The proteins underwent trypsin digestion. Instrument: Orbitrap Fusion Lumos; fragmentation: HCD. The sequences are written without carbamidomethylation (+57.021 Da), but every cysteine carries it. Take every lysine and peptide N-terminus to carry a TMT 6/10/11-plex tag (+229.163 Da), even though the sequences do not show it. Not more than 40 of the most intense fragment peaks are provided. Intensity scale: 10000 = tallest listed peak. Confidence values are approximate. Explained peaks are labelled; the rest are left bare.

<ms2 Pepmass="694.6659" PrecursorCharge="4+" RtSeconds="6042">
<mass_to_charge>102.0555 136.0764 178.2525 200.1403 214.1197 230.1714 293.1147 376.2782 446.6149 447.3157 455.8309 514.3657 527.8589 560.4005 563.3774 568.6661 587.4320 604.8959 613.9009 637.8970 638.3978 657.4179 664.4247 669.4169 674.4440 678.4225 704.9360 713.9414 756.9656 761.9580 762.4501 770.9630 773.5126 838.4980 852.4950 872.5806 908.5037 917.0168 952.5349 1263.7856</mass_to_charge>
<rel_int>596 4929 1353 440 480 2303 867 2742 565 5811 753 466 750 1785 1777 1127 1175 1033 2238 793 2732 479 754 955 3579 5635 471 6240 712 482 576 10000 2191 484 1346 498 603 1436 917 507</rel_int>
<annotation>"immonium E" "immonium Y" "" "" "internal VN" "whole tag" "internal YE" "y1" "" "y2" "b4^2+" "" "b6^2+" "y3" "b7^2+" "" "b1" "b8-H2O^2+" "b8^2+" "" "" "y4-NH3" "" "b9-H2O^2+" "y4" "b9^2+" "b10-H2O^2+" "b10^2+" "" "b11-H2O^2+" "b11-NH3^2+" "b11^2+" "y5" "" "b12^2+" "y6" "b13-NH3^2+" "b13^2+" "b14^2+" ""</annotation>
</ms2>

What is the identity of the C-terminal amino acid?
K (lysine).

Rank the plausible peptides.
1. KPLIGSATEANYEAVVNLAK (confident)

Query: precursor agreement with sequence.
The mass error is +7.0 ppm, as the calculated m/z is 694.6610.

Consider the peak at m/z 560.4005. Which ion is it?
The ion y3 gives the peak at m/z 560.4005; it corresponds to the last 3 residues (LAK), charge 1+.